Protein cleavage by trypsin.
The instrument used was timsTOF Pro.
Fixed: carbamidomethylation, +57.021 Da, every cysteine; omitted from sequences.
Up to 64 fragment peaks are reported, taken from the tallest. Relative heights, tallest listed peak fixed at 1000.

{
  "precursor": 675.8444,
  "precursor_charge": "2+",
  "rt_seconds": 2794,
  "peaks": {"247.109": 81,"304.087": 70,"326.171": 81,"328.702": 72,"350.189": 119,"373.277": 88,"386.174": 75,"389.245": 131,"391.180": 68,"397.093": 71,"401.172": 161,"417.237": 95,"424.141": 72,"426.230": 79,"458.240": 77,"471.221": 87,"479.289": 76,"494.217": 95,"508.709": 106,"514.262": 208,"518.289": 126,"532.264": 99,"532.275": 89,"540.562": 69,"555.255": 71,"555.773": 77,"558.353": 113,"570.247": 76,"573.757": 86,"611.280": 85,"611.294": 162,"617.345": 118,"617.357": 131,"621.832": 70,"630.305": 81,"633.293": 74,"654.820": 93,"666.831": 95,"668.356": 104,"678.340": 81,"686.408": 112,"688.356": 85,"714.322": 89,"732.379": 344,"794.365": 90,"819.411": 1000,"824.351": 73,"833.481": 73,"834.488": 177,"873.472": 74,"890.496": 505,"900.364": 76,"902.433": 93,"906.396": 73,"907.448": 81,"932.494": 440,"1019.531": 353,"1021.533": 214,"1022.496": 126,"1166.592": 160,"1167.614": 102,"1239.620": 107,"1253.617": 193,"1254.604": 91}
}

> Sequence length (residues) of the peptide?
Residues: 12.

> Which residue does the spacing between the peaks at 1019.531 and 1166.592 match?
The two peaks differ by 147.061; this matches phenylalanine (F), residue mass 147.068.

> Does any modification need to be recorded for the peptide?
No modifications to list.

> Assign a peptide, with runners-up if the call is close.
PSFSISDVETIR
Conf.: 99%

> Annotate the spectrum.
y3 389.245, y4 518.289, y5 617.357, y6 732.379, y7 819.411, y8 932.494, y9 1019.531, y10 1166.592, y11 1253.617, b5 532.275, y8-NH3^2 458.240, b4-H2O 401.172, b5-H2O 514.262, parent-H2O^2 666.831

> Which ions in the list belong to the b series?
b5.